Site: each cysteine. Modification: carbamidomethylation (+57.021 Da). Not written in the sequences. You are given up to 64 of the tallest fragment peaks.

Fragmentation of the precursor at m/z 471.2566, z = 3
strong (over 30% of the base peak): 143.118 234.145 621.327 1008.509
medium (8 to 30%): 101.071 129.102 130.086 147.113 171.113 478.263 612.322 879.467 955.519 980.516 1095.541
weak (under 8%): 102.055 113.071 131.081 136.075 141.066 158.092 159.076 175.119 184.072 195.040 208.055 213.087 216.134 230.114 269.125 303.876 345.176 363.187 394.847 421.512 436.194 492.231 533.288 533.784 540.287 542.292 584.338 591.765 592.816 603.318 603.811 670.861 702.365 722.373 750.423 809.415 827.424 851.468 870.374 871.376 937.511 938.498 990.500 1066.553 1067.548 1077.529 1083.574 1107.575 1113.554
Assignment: AVGTQPRPLEESK
Confidence in the match: firm
Also possible: n/a
Calculated monoisotopic mass: 1410.7467 Da; Precursor mass error: +0.9 ppm; Bonds covered: 10 of 12; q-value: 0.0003; From protein: Cardiomyopathy-associated protein 5 (CMYA5, Q8N3K9); Protein positions: 2702-2714; Taxon: Homo sapiens
Explained peaks:
147.113: y1
234.145: y2
363.187: y3
492.231: y4
702.365: y6
955.519: y8
478.263: y8(2+)
1083.574: y9
542.292: y9(2+)
592.816: y10(2+)
621.327: y11(2+)
670.861: y12(2+)
171.113: b2
129.102: y1-H2O
130.086: y1-NH3
216.134: y2-H2O
345.176: y3-H2O
937.511: y8-H2O
938.498: y8-NH3
1066.553: y9-NH3
533.288: y9-H2O(2+)
533.784: y9-NH3(2+)
612.322: y11-H2O(2+)
143.118: a2
131.081: int(GT-CO)
141.066: int(GT-H2O)
159.076: int(GT)
230.114: int(TQ)
101.071: imm. Q
102.055: imm. E

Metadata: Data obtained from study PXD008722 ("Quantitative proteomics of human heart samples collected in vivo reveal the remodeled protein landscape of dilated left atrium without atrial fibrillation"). Sample: Homo sapiens. Sample conditions: material: right atrium biopsy; clinical group: mitral valve regurgitation; fraction: 6. Protease used: trypsin. Setup: Q Exactive, HCD.